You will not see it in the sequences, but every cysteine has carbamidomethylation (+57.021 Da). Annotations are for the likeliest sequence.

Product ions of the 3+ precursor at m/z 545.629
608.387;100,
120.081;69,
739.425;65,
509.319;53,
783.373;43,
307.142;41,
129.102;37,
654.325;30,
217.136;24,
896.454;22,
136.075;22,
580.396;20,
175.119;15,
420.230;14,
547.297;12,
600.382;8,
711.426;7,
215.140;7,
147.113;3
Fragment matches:
* 147.113 = y1 +K
* 307.142 = y2 +C
* 420.230 = y3 +L
* 654.325 = y5 +SF
* 783.373 = y6 +E
* 896.454 = y7 +I
* 509.319 = b5
* 608.387 = b6 +V
* 739.425 = b7 +M
* 129.102 = y1-H2O
* 580.396 = a6
* 120.081 = immonium F
Candidates, best first:
1) RLAPAVMIESFLCK - 99%
Calculated mass: 1633.8684 Da | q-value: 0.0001

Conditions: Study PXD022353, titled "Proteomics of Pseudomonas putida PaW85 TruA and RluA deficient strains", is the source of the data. Sample source (organism): Pseudomonas putida KT2440. The sample: strain: PaW85 (KT2440 isogenic); material: whole cells; genotype: truA deletion; medium: M9 glucose + casamino acids; time: mid-log phase. Peptides were generated by digestion with trypsin. The mass spectrometer was LTQ Orbitrap XL.